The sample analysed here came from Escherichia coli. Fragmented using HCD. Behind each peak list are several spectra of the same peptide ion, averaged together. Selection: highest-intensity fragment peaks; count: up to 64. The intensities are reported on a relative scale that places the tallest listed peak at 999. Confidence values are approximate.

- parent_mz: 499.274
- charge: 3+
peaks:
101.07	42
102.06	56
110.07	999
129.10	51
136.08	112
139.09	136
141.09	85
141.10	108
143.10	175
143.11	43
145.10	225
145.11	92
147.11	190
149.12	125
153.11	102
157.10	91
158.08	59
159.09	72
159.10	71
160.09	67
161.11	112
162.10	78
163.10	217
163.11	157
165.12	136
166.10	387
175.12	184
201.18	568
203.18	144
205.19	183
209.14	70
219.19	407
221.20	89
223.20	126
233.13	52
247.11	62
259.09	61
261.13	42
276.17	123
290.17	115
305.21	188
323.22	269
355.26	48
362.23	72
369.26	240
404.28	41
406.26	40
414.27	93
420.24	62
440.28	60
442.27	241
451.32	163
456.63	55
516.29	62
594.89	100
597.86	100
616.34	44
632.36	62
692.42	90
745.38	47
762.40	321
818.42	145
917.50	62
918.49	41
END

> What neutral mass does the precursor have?
1494.800 Da, i.e. (m/z − 1.00728) × 3.

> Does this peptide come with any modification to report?
Yes, report an iTRAQ 8-plex tag on the N-terminus.

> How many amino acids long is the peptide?
Number of residues: 10.

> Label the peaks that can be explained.
immonium H = 110.07, b1 = 442.27, intact tag = 305.21, y1 = 175.12, y7 = 818.42, b2++ = 290.17, a1 = 414.27, immonium W = 159.09, y5 = 632.36, y8 = 917.50, immonium E = 102.06, y8 isotope = 918.49

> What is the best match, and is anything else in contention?
[+304.2054]-HHVGEWASLR - near certain

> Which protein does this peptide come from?
Uncharacterized protein YccJ (yccJ, P0AB14), residues 9 to 18.

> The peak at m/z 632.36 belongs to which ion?
The peak at m/z 632.36 comes from y5, that is, the last 5 residues (WASLR), charge 1+.